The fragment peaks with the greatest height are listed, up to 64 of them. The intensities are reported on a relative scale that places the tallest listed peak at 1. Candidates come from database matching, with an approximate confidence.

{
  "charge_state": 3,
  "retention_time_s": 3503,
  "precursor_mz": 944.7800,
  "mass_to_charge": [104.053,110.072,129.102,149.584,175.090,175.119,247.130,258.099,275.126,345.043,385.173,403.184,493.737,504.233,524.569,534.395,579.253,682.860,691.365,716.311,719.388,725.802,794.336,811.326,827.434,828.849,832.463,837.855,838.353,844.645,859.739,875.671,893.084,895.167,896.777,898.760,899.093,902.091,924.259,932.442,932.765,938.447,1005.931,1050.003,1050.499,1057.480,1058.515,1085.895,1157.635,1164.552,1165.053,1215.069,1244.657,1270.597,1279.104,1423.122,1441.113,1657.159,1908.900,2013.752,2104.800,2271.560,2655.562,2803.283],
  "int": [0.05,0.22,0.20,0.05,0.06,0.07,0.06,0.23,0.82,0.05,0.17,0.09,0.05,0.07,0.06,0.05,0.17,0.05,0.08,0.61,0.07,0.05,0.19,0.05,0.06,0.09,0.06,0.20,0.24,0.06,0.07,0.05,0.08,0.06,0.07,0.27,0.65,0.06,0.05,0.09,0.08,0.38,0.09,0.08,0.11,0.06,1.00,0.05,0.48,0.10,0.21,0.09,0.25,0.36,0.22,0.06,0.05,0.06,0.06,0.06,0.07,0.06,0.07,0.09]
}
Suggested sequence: HHQTPDPHQEENHSPEVIGTWSLR with an M+1 precursor [0.90]
Modifications: none | Formula: C122H179N39O40 | Monoisotopic mass: 2830.3172 Da | Share of listed intensity explained: 75% | Bond coverage: 11 of 23 | Taxon: Homo sapiens | Neutral mass: 2831.318 Da (M+1 peak) | Order not fixed by the main ion series: P5-D6, P7-N12, P15-V17, G19-L23
Ion assignments: {"H immonium": 110.072, "y(1)": 175.119, "a(2)": 247.130, "b(2)": 275.126, "b(3)-H2O": 385.173, "b(3)": 403.184, "b(4)": 504.233, "y(12)-NH3(2+)": 682.860, "y(12)(2+)": 691.365, "b(6)": 716.311, "y(6)": 719.388, "b(12)(2+)": 725.802, "b(13)(2+)": 794.336, "b(14)-H2O(2+)": 828.849, "y(7)": 832.463, "b(14)(2+)": 837.855, "b(14)(2+) iso1": 838.353, "y(23)(3+)": 898.760, "y(23)(3+) iso1": 899.093, "y(16)-H2O(2+)": 932.442, "prec-H2O(3+)": 938.447, "y(18)-NH3(2+)": 1050.003, "y(18)-NH3(2+) iso1": 1050.499, "y(18)(2+)": 1058.515, "y(10)": 1157.635, "y(20)(2+)": 1164.552, "y(20)(2+) iso1": 1165.053, "y(21)(2+)": 1215.069, "y(11)": 1244.657, "y(22)-NH3(2+)": 1270.597, "y(22)(2+)": 1279.104}

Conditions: The specimen is from Homo sapiens. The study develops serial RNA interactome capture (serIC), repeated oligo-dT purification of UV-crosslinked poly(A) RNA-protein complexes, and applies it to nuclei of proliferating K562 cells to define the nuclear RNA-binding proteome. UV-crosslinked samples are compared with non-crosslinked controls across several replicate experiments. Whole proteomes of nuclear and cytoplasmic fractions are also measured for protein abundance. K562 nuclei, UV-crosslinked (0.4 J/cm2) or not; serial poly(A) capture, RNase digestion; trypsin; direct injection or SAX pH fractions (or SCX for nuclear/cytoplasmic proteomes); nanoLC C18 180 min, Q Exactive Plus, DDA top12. Recorded for this sample: strain: K562; material: cytoplasmic fraction; extract: total protein; method: nanoLC-MS/MS Q Exactive Plus, data-dependent; fraction: unfractionated. The enzyme used for digestion was trypsin. Fragmentation mode: HCD.